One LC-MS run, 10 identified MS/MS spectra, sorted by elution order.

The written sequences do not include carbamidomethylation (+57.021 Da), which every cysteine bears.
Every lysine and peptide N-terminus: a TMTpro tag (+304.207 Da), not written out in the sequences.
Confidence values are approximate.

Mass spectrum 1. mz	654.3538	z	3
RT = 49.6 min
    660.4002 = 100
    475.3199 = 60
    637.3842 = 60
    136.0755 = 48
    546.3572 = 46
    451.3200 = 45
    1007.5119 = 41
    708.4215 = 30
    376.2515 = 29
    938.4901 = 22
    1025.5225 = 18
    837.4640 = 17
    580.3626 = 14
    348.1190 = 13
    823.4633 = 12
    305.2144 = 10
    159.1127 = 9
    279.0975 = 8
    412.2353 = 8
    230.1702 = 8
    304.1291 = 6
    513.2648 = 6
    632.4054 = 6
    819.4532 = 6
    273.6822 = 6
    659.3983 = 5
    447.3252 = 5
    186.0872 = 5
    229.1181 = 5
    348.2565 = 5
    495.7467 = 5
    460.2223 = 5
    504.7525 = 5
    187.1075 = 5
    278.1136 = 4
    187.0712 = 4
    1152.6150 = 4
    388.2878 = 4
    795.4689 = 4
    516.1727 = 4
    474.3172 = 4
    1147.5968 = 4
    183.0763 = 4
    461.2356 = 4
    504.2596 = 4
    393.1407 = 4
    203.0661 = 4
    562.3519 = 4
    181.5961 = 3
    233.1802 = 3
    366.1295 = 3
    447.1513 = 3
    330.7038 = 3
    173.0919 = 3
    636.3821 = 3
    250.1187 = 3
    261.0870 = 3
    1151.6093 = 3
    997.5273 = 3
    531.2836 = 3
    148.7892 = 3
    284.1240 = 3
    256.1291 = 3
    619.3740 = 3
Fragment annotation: y1 (451.3200), y2 (580.3626), y3 (637.3842), y4 (708.4215), y5 (837.4640), b1 (376.2515), b2 (475.3199), b3 (546.3572), b4 (660.4002), b5 (823.4633), b6 (938.4901), b7 (1025.5225), y2-H2O (562.3519), y3-H2O (619.3740), y5-H2O (819.4532), b7-H2O (1007.5119), a1 (348.2565), a2 (447.3252), a4 (632.4054), a5 (795.4689), a7 (997.5273), internal SV-CO (159.1127), internal AN (186.0872), internal GE (187.0712), internal SV (187.1075), internal DS (203.0661), internal VE (229.1181), internal NY-CO (250.1187), internal NY (278.1136), internal YD (279.0975), internal YDS-H2O (348.1190), internal YDS (366.1295), internal NYD (393.1407), Y immonium (136.0755), whole tag (305.2144)
Putative peptide: AVANYDSVEAGEK
ID confidence: 99%
Also possible: none close
Modifications: only the fixed ones
Bonds covered: 12 of 12
Organism: Mus musculus
Order taken from the database: none

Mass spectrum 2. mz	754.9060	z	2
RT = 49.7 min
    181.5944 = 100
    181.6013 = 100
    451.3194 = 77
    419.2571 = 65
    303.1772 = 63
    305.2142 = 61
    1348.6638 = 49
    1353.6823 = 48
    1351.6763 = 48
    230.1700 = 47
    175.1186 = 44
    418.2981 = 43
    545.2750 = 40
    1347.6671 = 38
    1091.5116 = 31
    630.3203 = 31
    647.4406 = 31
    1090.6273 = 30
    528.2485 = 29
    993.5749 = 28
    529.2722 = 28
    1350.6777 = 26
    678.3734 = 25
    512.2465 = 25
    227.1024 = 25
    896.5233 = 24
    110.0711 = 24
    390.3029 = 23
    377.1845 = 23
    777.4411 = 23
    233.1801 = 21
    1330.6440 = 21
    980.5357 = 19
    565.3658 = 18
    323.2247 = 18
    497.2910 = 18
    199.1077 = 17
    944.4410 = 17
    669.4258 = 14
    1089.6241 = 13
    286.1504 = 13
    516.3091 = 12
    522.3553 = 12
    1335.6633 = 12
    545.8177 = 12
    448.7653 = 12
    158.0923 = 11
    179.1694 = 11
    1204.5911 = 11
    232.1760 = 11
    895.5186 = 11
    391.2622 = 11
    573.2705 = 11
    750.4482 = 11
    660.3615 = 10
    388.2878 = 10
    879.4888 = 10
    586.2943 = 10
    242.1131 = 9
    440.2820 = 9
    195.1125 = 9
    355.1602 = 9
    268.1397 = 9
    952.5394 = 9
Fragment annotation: y1 (175.1186), y2 (303.1772), y4 (529.2722), y5 (630.3203), y8 (944.4410), y9 (1091.5116), b1 (418.2981), b2 (565.3658), b4 (750.4482), b5 (879.4888), b6 (980.5357), y1-NH3 (158.0923), y2-NH3 (286.1504), y4-NH3 (512.2465), a1 (390.3029), a6 (952.5394), internal PEQ (355.1602), whole tag (305.2142)
Putative peptide: LFGQETPEQR
ID confidence: 99%
Also possible: none close
Modifications: only the fixed ones
Bonds covered: 7 of 9
Order taken from the database: G3-Q4, P7-E8

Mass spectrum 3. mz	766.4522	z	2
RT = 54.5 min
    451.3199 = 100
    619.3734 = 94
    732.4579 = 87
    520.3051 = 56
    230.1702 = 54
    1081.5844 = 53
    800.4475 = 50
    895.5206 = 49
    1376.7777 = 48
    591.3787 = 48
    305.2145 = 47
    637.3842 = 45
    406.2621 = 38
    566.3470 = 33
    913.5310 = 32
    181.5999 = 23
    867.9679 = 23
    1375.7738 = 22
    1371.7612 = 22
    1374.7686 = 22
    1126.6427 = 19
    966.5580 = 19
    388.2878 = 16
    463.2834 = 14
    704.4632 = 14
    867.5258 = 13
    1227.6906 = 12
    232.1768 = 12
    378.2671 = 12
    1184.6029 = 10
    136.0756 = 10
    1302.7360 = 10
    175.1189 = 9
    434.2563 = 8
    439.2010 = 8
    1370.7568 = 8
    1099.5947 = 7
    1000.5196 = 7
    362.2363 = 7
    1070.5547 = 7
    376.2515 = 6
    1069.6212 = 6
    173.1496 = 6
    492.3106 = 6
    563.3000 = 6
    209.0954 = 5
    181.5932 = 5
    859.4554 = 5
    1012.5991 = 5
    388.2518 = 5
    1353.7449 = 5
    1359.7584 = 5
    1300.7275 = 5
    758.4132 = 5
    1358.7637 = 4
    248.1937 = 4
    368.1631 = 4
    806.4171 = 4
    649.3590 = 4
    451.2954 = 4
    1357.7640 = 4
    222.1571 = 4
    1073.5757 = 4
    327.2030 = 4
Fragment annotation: y1 (451.3199), y2 (566.3470), y3 (637.3842), y4 (800.4475), y5 (913.5310), y6 (1012.5991), y7 (1069.6212), y8 (1126.6427), b1 (406.2621), b2 (463.2834), b3 (520.3051), b4 (619.3734), b5 (732.4579), b6 (895.5206), b7 (966.5580), b8 (1081.5844), a1 (378.2671), a3 (492.3106), a4 (591.3787), a5 (704.4632), a6 (867.5258), internal GGVL (327.2030), Y immonium (136.0756), whole tag (305.2145)
Putative peptide: TGGVLYADK
ID confidence: 99%
Also possible: none close
Modifications: only the fixed ones
Bonds covered: 8 of 8
Organism: Mus musculus
Order taken from the database: none

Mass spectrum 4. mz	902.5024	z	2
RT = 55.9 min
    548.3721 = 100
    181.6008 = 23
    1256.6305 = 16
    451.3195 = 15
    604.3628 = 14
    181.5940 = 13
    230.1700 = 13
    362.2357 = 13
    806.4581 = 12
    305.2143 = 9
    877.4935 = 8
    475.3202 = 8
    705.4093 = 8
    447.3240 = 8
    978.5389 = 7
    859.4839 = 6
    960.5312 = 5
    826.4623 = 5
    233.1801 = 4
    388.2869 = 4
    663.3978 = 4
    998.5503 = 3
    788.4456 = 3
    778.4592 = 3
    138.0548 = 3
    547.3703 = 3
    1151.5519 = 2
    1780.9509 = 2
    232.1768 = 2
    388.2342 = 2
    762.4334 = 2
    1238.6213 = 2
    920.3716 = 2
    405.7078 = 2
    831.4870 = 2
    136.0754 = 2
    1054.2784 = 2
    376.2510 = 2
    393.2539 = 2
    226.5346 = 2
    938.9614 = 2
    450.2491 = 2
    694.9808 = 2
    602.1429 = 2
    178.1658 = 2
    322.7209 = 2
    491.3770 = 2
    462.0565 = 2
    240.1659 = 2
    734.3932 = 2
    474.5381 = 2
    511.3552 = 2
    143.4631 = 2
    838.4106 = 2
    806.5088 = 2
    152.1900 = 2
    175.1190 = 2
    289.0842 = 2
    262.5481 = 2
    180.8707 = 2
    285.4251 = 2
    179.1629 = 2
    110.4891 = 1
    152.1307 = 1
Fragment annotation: y1 (451.3195), y2 (548.3721), y3 (663.3978), y4 (826.4623), y6 (998.5503), b1 (362.2357), b2 (475.3202), b3 (604.3628), b4 (705.4093), b5 (806.4581), b6 (877.4935), b7 (978.5389), b9 (1256.6305), b5-H2O (788.4456), b6-H2O (859.4839), b7-H2O (960.5312), b9-H2O (1238.6213), a2 (447.3240), a5 (778.4592), Y immonium (136.0754), whole tag (305.2143)
Putative peptide: GLETTATYDPK
ID confidence: 99%
Also possible: none close
Modifications: only the fixed ones
Bonds covered: 10 of 10
Order taken from the database: none

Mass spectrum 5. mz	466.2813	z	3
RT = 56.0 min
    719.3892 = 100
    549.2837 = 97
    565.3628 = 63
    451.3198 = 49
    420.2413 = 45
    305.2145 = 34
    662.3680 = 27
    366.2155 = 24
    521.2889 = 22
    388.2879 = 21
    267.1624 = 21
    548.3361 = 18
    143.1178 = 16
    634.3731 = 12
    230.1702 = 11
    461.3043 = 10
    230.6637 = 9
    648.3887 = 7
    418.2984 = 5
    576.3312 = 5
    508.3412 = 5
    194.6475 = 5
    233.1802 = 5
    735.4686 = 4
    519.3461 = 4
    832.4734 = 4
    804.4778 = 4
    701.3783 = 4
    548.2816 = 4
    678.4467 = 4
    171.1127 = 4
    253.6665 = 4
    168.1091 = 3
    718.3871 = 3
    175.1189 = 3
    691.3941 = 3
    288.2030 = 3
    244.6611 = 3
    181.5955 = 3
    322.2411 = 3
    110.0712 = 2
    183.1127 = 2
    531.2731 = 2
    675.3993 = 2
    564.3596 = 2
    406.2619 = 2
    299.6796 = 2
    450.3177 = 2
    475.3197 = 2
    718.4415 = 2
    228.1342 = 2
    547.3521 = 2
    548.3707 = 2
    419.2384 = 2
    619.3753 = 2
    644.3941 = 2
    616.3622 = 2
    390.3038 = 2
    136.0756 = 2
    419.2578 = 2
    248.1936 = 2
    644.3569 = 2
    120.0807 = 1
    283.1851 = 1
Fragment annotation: y1 (451.3198), y2 (565.3628), y2++ (283.1851), y3 (678.4467), y4 (735.4686), b1 (420.2413), b2 (549.2837), b3 (662.3680), b4 (719.3892), b5 (832.4734), y2-H2O (547.3521), y2-NH3 (548.3361), y4-NH3 (718.4415), b2-H2O (531.2731), b3-H2O (644.3569), b4-H2O (701.3783), a2 (521.2889), a3 (634.3731), a4 (691.3941), a5 (804.4778), internal LG-CO (143.1178), internal LG (171.1127), internal LN (228.1342), whole tag (305.2145)
Putative peptide: DELGLNK
ID confidence: 98%
Also possible: none close
Modifications: only the fixed ones
Bonds covered: 6 of 6
Organism: Mus musculus
Order taken from the database: none

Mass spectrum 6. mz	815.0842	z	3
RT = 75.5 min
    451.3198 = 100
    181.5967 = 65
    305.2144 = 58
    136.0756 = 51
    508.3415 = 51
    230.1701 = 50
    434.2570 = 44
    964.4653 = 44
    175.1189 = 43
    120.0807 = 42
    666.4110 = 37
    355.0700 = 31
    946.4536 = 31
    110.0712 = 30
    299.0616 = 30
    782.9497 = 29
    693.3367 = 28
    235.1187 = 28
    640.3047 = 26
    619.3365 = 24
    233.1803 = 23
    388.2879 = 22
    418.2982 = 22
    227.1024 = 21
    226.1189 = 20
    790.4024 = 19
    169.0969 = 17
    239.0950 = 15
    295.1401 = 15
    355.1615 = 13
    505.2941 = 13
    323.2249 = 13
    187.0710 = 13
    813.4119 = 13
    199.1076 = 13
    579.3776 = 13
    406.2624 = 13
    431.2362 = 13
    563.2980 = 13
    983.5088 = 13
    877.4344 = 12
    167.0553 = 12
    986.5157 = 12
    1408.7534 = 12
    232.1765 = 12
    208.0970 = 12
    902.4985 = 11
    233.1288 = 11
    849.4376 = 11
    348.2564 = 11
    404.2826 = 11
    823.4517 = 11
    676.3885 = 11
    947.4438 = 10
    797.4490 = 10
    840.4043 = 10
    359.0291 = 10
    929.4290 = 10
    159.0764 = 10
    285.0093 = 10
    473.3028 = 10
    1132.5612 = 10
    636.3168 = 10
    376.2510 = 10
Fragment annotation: y1 (451.3198), y2 (579.3776), y3 (666.4110), y4 (797.4490), y6 (983.5088), b1 (434.2570), b2 (505.2941), b3 (619.3365), b5 (790.4024), b6 (877.4344), b7 (964.4653), b9 (1132.5612), b7-H2O (946.4536), b7-NH3 (947.4438), a1 (406.2624), a6 (849.4376), internal PAG (226.1189), whole tag (305.2144)
Putative peptide: EANNGSSPAGSLADAMSQK
ID confidence: 99%
Also possible: none close
Modifications: only the fixed ones
Bonds covered: 12 of 18
Organism: Mus musculus
Order taken from the database: N4-G5, P8-A9, G10-A13, D14-A15

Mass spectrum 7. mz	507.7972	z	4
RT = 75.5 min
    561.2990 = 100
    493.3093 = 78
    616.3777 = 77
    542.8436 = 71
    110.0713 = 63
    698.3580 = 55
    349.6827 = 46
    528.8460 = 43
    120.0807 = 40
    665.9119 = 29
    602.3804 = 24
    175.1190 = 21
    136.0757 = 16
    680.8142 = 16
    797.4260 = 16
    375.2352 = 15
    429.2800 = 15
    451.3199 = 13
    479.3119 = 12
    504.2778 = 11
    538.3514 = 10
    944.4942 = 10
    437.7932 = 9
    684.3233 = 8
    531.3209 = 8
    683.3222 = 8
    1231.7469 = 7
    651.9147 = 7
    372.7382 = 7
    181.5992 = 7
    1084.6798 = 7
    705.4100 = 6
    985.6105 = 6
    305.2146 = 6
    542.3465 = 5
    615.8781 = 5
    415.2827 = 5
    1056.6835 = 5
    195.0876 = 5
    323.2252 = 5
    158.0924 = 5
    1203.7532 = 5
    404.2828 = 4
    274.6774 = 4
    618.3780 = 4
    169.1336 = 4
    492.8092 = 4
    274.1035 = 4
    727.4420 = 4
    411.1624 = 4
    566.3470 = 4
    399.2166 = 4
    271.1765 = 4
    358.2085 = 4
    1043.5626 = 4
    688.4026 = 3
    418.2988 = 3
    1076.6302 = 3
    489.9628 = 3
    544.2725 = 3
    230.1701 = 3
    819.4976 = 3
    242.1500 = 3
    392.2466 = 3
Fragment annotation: y1 (175.1190), y3 (375.2352), y4 (504.2778), y5 (561.2990), y6 (698.3580), y6++ (349.6827), y7 (797.4260), y7++ (399.2166), y8 (944.4942), y9 (1043.5626), b1 (392.2466), b2++ (274.6774), b4++ (372.7382), b5++ (429.2800), b6 (985.6105), b6++ (493.3093), b7 (1084.6798), b7++ (542.8436), b8 (1231.7469), b8++ (616.3777), b9++ (665.9119), b10+++ (489.9628), y1-NH3 (158.0924), y2-NH3 (271.1765), y3-NH3 (358.2085), y5-NH3 (544.2725), b2-NH3 (531.3209), b4-NH3 (727.4420), a7 (1056.6835), a8 (1203.7532), internal HG (195.0876), internal LQ (242.1500), internal GES (274.1035), internal HGES (411.1624), H immonium (110.0713), F immonium (120.0807), whole tag (305.2146)
Putative peptide: SRPVLQVFVHGESLR
ID confidence: 99%
Also possible: none close
Modifications: only the fixed ones
Bonds covered: 12 of 14
Organism: Mus musculus
Order taken from the database: P3-V4, S13-L14

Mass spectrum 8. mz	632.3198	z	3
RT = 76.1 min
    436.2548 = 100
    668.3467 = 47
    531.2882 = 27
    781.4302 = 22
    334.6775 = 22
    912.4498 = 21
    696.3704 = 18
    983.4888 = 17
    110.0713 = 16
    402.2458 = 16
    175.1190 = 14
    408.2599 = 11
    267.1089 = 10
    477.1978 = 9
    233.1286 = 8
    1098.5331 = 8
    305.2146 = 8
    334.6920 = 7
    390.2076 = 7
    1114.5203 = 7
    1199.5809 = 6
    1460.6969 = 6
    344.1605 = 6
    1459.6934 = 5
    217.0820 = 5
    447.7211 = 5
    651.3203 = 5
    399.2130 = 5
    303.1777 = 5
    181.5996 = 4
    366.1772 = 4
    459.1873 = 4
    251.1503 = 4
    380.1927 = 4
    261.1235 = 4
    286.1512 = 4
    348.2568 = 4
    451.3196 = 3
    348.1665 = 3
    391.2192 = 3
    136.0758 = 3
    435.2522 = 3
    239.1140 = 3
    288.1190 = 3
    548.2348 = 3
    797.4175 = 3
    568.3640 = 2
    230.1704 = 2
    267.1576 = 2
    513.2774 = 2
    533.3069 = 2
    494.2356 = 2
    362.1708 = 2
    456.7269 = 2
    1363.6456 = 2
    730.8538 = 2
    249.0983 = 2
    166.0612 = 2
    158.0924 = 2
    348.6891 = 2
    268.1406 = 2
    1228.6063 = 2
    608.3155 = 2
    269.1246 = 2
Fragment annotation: y1 (175.1190), y2 (303.1777), y3 (402.2458), y4 (531.2882), y5 (668.3467), y5++ (334.6775), y6 (781.4302), y6++ (391.2192), y9 (1098.5331), y10 (1199.5809), y12 (1459.6934), b1 (436.2548), b2 (533.3069), b3 (696.3704), b4 (797.4175), b5 (912.4498), b6 (983.4888), b7 (1114.5203), y1-NH3 (158.0924), y2-NH3 (286.1512), y4-H2O (513.2774), y5-NH3 (651.3203), a1 (408.2599), internal TD (217.0820), internal PY-CO (233.1286), internal HE-CO (239.1140), internal HE-H2O (249.0983), internal IH (251.1503), internal PY (261.1235), internal HE (267.1089), internal TDA (288.1190), internal PYT-H2O (344.1605), internal HEV-H2O (348.1665), internal PYT (362.1708), internal HEV (366.1772), internal IHE (380.1927), internal PYTD (477.1978), internal HEVQ (494.2356), internal PYTDA (548.2348), H immonium (110.0713), Y immonium (136.0758), whole tag (305.2146), y12 isotope (1460.6969)
Putative peptide: MPYTDAMIHEVQR
ID confidence: 99%
Also possible: none close
Modifications: only the fixed ones
Bonds covered: 12 of 12
Order taken from the database: none

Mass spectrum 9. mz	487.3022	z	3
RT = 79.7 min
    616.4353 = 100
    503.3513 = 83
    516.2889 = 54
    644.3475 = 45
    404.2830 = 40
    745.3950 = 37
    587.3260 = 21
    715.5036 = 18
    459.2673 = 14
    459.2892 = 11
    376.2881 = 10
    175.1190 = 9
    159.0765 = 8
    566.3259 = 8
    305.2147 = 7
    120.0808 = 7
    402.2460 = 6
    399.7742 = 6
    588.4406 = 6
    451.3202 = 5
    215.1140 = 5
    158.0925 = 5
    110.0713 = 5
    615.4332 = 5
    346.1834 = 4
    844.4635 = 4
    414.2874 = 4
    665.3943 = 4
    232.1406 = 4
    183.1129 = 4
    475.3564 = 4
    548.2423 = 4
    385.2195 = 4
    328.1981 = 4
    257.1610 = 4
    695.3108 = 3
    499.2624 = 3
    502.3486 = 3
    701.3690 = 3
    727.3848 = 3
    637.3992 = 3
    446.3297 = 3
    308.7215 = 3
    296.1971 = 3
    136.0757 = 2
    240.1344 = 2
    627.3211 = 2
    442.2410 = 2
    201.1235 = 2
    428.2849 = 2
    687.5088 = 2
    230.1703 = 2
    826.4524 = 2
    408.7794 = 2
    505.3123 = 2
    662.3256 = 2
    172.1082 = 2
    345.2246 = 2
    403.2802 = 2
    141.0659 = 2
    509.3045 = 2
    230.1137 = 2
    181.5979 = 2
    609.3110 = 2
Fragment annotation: y1 (175.1190), y2 (232.1406), y3 (345.2246), y4 (402.2460), y5 (459.2673), y6 (516.2889), y7 (587.3260), y8 (644.3475), y9 (745.3950), y10 (844.4635), b1 (404.2830), b2 (503.3513), b3 (616.4353), b4 (715.5036), y1-NH3 (158.0925), y2-NH3 (215.1140), y3-NH3 (328.1981), y4-NH3 (385.2195), y5-NH3 (442.2410), y6-NH3 (499.2624), y8-NH3 (627.3211), y9-H2O (727.3848), y10-H2O (826.4524), a1 (376.2881), a2 (475.3564), a3 (588.4406), a4 (687.5088), internal TG-H2O (141.0659), internal TG (159.0765), internal VT-H2O (183.1129), internal VT (201.1235), internal TGA (230.1137), whole tag (305.2147)
Putative peptide: VVLVTGAGGGLGR
ID confidence: 99%
Also possible: none close
Modifications: only the fixed ones
Bonds covered: 12 of 12
Organism: Mus musculus
Order taken from the database: none

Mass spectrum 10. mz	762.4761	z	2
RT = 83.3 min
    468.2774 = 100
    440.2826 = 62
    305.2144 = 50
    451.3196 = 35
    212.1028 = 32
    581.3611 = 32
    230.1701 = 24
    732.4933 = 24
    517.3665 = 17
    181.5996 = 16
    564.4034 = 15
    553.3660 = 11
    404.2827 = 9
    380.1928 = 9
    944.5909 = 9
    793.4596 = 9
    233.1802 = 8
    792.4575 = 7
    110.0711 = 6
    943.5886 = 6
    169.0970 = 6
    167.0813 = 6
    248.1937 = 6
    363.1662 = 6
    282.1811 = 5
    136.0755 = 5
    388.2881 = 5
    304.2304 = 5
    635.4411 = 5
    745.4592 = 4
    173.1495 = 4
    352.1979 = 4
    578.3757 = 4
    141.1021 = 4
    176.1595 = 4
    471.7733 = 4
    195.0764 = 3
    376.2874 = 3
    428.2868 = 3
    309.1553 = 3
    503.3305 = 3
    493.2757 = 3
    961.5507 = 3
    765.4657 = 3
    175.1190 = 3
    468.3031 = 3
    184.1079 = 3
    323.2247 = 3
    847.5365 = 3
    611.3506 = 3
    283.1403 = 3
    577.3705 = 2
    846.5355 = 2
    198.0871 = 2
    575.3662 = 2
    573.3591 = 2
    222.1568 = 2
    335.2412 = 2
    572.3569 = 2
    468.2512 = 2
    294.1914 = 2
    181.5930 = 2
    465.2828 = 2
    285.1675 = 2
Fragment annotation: y1 (451.3196), y2 (564.4034), y3 (635.4411), y4 (732.4933), y5 (846.5355), y6 (943.5886), b1 (468.2774), b2 (581.3611), b4 (792.4575), a1 (440.2826), a2 (553.3660), internal PA-CO (141.1021), internal PA (169.0970), internal PN-CO (184.1079), internal PN (212.1028), internal PAL (282.1811), internal NPA (283.1403), internal PNP (309.1553), internal PNPA (380.1928), internal PNPAL (493.2757), Y immonium (136.0755), whole tag (305.2144), y5 isotope (847.5365)
Putative peptide: YLPNPALK
ID confidence: 99%
Also possible: none close
Modifications: only the fixed ones
Bonds covered: 7 of 7
Organism: Mus musculus
Order taken from the database: none

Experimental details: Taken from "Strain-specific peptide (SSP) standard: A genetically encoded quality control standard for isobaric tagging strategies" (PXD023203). The sample was sourced from Mus musculus. A TMTpro 16-plex reference sample built from liver proteomes of eight genetically divergent mouse strains serves as a standard to measure reporter-ion interference, using peptides carrying strain-specific missense variants. The same mixed standard was injected in triplicate with three acquisition methods (high-resolution MS2, SPS-MS3, real-time-search MS3), each with and without FAIMS ion mobility. Sample details: material: liver; mixed channels: liver from 8 mouse strains (129S1/SvImJ, A/J, C57BL/6J, CAST/EiJ, NOD/ShiLtJ, NZO/HlLtJ, PWK/PhJ, WSB/EiJ). The digestion used trypsin. The measurements used Orbitrap Eclipse as the mass spectrometer and HCD for fragmentation.